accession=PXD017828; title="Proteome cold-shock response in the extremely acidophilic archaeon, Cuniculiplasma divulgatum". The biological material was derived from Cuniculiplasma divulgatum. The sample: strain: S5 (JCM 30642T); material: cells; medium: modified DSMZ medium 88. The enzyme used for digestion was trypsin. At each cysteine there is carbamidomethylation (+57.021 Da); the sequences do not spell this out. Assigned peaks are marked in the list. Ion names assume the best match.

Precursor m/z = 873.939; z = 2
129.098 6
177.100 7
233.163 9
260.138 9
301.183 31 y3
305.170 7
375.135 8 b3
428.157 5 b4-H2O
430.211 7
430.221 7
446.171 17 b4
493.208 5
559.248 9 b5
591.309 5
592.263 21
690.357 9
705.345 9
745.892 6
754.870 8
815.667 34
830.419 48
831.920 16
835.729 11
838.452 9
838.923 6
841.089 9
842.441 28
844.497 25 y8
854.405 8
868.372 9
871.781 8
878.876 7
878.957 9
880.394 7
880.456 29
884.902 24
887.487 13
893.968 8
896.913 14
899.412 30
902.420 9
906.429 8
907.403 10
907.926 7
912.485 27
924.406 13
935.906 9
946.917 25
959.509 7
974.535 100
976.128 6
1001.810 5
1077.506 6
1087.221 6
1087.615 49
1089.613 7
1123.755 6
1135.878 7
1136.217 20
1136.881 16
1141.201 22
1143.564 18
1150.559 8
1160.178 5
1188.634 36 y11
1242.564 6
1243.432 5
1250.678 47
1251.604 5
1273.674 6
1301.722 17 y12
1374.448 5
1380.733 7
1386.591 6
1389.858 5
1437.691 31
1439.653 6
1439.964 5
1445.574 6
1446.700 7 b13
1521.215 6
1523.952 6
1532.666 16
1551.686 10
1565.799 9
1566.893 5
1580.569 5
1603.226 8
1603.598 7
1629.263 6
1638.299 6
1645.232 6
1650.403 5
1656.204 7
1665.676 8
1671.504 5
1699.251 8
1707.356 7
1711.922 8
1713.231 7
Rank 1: ENMAITNEPGIYLPGK (0.90)
Modified residues: none; Molecular formula: C77H123N19O25S; Matched intensity: 12%; Bond coverage: 5 of 15; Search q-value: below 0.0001; Order taken from the database: E1-M3, T6-E8, P9-L13, P14-K16